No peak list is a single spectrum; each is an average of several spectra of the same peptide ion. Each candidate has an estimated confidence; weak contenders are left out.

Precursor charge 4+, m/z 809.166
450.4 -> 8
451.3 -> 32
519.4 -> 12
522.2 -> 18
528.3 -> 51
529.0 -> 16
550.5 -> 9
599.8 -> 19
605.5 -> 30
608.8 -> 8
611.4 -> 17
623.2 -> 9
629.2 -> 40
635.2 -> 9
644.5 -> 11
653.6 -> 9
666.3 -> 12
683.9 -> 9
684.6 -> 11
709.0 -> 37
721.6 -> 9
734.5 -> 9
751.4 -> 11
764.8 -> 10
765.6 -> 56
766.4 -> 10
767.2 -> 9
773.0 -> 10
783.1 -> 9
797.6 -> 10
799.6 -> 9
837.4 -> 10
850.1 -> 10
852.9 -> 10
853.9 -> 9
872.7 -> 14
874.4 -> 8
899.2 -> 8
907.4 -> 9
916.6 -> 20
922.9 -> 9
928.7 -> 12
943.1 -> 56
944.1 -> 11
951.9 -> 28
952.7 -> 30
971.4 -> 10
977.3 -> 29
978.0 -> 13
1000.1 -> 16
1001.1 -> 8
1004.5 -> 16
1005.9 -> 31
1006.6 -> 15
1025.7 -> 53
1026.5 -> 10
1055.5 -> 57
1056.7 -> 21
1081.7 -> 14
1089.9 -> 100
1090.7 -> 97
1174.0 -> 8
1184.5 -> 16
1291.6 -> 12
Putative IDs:
* [+304.2054]-AFHEQLSVAEITNSAFEPASM[+15.9949]MAK[+304.2054]	0.80
* [+304.2054]-AFHEQLSVAEITNSAFEPASMM[+15.9949]AK[+304.2054]	0.20
The site of the modification is ambiguous.
Peak labels (best match): 451.3 [y1], 522.2 [y2], 1055.5 [y7], 528.3 [y7^2], 1184.5 [y8], 666.3 [y9^2], 852.9 [y13^2], 608.8 [b8^2], 644.5 [b9^2], 709.0 [b10^2], 765.6 [b11^2], 872.7 [b13^2], 916.6 [b14^2], 951.9 [b15^2], 1025.7 [b16^2], 1089.9 [b17^2], 1174.0 [b19^2], 943.1 [b15-18^2]

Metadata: The material is from Arabidopsis thaliana. Fragmentation by CID. Fragment m/z values are accurate only to about 0.5.